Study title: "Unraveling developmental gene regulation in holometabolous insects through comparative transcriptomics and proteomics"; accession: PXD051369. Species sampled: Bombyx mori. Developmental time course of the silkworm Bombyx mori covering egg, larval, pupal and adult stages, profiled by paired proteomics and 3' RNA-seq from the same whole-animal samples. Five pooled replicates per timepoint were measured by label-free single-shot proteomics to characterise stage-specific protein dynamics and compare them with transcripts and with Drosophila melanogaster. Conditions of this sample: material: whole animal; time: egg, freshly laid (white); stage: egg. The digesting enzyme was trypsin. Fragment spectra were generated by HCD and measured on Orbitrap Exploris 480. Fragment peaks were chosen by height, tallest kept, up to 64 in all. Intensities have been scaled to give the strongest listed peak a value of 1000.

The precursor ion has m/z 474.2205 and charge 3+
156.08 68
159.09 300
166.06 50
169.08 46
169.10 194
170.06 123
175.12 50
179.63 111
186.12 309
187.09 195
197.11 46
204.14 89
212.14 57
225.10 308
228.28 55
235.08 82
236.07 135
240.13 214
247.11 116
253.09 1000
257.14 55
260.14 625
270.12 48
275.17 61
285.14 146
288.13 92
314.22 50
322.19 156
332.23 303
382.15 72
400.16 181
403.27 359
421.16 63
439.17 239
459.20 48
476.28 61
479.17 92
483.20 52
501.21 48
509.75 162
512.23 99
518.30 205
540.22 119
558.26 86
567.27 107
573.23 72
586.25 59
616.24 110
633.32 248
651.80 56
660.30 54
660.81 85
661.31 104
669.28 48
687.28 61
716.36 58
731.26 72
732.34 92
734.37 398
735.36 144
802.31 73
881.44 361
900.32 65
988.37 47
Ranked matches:
* TWDHFTDDAKK[Carbamidomethyl] | 0.55
* TWDHFTDDAK[Carbamidomethyl]K | 0.20
The doubt is over which residue is modified.
Measured neutral mass: 1419.640 Da
Labelled peaks (top candidate):
156.08 68 ?
159.09 300 immonium W
166.06 50 ?
169.08 46 ?
169.10 194 ?
170.06 123 ?
175.12 50 ?
179.63 111 ?
186.12 309 y1-18
187.09 195 ?
197.11 46 ?
204.14 89 y1
212.14 57 ?
225.10 308 int. DH-28
228.28 55 ?
235.08 82 ?
236.07 135 ?
240.13 214 ?
247.11 116 ?
253.09 1000 int. DH
257.14 55 int. HF-28
260.14 625 a2
270.12 48 b2-18
275.17 61 ?
285.14 146 int. HF
288.13 92 b2
314.22 50 y2-18
322.19 156 ?
332.23 303 y2
382.15 72 ?
400.16 181 int. DHF
403.27 359 y3
421.16 63 ?
439.17 239 int. WDH
459.20 48 ?
476.28 61 ?
479.17 92 ?
483.20 52 ?
501.21 48 int. DHFT
509.75 162 y8^2
512.23 99 a4
518.30 205 y4
540.22 119 b4
558.26 86 y9-18^2
567.27 107 y9^2
573.23 72 ?
586.25 59 int. WDHF
616.24 110 ?
633.32 248 y5
651.80 56 y10-17^2
660.30 54 y10^2
660.81 85 ?
661.31 104 ?
669.28 48 b5-18
687.28 61 b5
716.36 58 y6-18
731.26 72 ?
732.34 92 ?
734.37 398 y6
735.36 144 ?
802.31 73 ?
881.44 361 y7
900.32 65 ?
988.37 47 ?